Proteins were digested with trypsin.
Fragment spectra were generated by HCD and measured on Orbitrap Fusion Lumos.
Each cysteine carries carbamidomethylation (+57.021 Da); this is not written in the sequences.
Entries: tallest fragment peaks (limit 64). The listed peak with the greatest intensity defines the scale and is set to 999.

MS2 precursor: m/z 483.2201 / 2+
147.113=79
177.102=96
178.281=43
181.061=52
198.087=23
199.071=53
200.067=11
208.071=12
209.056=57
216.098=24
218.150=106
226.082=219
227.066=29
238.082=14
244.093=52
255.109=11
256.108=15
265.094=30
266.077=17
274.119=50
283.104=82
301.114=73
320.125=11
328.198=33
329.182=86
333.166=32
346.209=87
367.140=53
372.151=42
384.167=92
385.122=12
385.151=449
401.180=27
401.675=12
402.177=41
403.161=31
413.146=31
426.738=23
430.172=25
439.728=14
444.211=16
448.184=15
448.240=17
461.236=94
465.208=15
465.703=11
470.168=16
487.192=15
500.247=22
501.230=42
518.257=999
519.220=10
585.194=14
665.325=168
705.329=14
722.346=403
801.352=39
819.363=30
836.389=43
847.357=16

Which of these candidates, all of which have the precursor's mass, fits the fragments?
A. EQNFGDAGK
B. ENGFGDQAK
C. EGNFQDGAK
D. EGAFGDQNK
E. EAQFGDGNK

Chosen: B (ENGFGDQAK). The matched b and y ions number 4 for A, 12 for B, 8 for C, 2 for D and 2 for E.

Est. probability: 0.99
What each peak is:
* 147.11 = y1
* 216.10 = a2
* 218.15 = y2
* 226.08 = b2-H2O
* 227.07 = b2-NH3
* 244.09 = b2
* 283.10 = b3-H2O
* 301.11 = b3
* 320.13 = int(FGD)
* 328.20 = y3-H2O
* 329.18 = y3-NH3
* 333.17 = y6++
* 346.21 = y3
* 372.15 = int(GDQA)
* 430.17 = b4-H2O
* 444.21 = y4-NH3
* 448.18 = b4
* 461.24 = y4
* 487.19 = b5-H2O
* 500.25 = y5-H2O
* 501.23 = y5-NH3
* 518.26 = y5
* 665.33 = y6
* 722.35 = y7
* 819.36 = y8-NH3
* 836.39 = y8